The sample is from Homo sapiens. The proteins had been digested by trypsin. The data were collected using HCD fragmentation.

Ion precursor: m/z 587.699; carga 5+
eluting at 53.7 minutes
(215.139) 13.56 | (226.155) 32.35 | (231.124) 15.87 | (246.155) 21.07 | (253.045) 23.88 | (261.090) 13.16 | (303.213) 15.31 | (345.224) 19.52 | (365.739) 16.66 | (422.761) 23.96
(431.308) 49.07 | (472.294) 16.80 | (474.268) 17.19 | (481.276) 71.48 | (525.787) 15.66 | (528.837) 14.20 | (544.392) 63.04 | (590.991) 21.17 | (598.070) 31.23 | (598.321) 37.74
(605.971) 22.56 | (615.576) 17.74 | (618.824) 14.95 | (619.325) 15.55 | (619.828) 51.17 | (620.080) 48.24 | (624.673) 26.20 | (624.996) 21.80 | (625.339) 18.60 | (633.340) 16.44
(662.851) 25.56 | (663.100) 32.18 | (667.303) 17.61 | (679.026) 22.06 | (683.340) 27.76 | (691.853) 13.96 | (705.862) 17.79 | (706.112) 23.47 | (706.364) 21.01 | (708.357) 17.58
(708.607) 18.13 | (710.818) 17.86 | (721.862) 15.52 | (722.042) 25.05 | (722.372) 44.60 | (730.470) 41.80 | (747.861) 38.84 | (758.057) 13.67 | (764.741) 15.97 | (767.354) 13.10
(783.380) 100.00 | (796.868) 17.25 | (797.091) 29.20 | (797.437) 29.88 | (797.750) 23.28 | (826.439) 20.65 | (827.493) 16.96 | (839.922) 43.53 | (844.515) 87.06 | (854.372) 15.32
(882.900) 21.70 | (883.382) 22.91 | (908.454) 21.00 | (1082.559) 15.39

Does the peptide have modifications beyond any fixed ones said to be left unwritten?
No modifications to list.

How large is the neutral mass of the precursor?
M = (m/z − 1.00728) × 5 = 2933.459 Da.

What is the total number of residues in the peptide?
Peptide length = 26 residues.

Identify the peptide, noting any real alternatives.
NGDTASPKEYTAGREADDIVNWLKKR
ID confidence: near certain

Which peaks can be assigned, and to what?
303.21  y2
365.74  y5++
422.76  y6++
431.31  y3
472.29  y7++
528.84  y8++
544.39  y4
590.99  y15+++
624.67  y16+++
679.03  y17+++
722.04  y18+++
722.37  y18+++ M+1
730.47  y5
764.74  y19+++
797.09  y20+++
827.49  y6-NH3
844.52  y6
883.38  b9-NH3
1082.56  y18++

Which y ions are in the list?
y2, y3, y4, y5, y6, y7, y8, y15, y16, y17, y18, y19 and y20.